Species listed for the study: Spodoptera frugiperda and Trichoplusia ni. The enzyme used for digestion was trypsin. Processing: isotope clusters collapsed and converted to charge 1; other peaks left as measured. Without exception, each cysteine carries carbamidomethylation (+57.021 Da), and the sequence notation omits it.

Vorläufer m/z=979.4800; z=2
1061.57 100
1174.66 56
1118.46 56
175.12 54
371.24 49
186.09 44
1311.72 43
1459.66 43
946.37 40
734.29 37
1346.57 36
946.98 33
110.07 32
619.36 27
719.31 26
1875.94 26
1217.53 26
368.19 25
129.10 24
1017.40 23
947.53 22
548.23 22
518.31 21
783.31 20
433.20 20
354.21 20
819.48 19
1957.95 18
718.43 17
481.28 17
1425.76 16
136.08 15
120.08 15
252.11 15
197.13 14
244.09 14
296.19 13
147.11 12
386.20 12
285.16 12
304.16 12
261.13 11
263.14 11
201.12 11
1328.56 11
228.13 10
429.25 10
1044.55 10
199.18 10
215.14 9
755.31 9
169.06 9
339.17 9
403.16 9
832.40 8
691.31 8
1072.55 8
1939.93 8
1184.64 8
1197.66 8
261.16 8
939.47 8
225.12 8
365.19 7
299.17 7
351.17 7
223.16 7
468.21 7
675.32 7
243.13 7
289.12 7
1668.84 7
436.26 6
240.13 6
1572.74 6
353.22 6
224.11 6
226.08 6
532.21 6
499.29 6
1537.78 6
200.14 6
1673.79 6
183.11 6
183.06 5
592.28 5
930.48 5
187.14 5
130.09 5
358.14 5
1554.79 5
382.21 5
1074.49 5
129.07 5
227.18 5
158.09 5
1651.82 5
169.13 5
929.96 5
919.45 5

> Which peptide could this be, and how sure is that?
GQVTIIEVTAPDADDEER
Confidence: probable

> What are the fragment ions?
- y1, 175.12
- y2, 304.16
- y3, 433.20
- y4, 548.23
- y6, 734.29
- y8, 946.37
- y9, 1017.40
- y10, 1118.46
- y11, 1217.53
- y12, 1346.57
- y13, 1459.66
- y14, 1572.74
- y15, 1673.79
- b2, 186.09
- b3, 285.16
- b4, 386.20
- b5, 499.29
- y12-H2O, 1328.56
- b2-NH3, 169.06
- b4-H2O, 368.19
- b5-H2O, 481.28
- a2, 158.09

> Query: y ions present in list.
y1, y2, y3, y4, y6, y8, y9, y10, y11, y12, y13, y14 and y15.

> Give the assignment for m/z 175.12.
m/z 175.12 = y1; the last residue (R), charge 1+.

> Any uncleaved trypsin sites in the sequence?
No.

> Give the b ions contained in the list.
b2, b3, b4 and b5.